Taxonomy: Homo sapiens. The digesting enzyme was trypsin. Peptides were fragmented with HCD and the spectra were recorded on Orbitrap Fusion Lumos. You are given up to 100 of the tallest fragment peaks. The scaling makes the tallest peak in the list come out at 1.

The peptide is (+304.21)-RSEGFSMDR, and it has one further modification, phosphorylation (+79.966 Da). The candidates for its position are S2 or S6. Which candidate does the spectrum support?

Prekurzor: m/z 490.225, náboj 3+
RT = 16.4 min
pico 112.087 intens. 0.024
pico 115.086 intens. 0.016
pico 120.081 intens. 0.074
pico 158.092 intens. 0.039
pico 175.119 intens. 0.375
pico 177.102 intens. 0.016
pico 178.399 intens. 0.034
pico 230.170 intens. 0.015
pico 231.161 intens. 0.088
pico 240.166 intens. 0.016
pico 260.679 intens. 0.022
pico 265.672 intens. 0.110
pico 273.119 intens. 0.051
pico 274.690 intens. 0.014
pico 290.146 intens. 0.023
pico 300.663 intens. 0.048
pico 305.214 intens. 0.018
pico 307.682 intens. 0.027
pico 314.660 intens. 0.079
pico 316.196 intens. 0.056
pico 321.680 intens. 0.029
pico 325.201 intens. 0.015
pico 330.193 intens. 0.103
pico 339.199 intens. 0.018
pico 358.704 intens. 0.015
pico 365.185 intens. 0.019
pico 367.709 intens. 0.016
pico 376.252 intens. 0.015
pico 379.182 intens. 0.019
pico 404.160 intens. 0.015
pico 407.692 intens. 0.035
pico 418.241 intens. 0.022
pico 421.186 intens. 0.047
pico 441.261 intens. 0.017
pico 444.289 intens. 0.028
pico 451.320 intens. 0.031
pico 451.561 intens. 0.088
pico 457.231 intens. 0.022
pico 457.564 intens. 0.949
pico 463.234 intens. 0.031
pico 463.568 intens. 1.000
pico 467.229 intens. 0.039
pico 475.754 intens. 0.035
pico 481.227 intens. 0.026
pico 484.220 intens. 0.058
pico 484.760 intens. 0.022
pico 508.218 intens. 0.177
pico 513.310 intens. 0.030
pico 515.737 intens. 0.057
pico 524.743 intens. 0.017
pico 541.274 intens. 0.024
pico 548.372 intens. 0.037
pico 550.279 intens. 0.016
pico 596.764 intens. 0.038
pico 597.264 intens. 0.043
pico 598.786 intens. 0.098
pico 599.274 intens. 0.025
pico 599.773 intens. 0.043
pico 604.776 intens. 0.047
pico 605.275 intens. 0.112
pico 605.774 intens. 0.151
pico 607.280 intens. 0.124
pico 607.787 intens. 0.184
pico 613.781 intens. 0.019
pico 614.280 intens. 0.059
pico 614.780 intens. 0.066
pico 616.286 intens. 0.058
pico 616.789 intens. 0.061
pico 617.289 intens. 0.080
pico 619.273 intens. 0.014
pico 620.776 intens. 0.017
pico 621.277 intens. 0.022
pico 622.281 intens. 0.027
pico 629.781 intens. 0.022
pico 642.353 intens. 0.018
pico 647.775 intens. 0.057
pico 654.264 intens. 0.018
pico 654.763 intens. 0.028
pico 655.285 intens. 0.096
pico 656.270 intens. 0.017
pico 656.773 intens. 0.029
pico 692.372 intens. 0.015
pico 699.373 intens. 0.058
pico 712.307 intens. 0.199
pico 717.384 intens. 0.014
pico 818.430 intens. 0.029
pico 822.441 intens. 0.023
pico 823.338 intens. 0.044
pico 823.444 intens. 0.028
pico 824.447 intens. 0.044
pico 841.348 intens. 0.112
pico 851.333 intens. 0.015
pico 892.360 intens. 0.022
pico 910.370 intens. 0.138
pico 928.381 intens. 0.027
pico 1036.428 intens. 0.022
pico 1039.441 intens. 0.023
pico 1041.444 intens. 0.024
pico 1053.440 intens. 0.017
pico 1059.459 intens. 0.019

Site = S2; peptide = (+304.21)-RS(+79.97)EGFSMDR. y4 at 508.218, y6 at 712.307 and y7 at 841.348: consistent with S2, not with S6.

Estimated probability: 99%
Ion assignments: 112.087 immonium R-NH3, 120.081 immonium F, 158.092 y1-NH3, 175.119 y1, 231.161 b1²⁺, 265.672 b2-H3PO4²⁺, 273.119 y2-NH3, 290.146 y2, 305.214 cleaved tag, 314.660 b2²⁺, 330.193 b3-H3PO4²⁺, 358.704 b4-H3PO4²⁺, 379.182 b3²⁺, 404.160 y3-NH3, 407.692 b4²⁺, 421.186 y3, 457.564 parent-H3PO4³⁺, 475.754 b6-H3PO4²⁺, 481.227 b5²⁺, 484.220 parent-H2O³⁺, 508.218 y4, 515.737 b6-H2O²⁺, 524.743 b6²⁺, 541.274 b7-H3PO4²⁺, 598.786 b8-H3PO4²⁺, 647.775 b8²⁺, 655.285 y5, 712.307 y6, 823.338 y7-H2O, 841.348 y7, 910.370 y8-H3PO4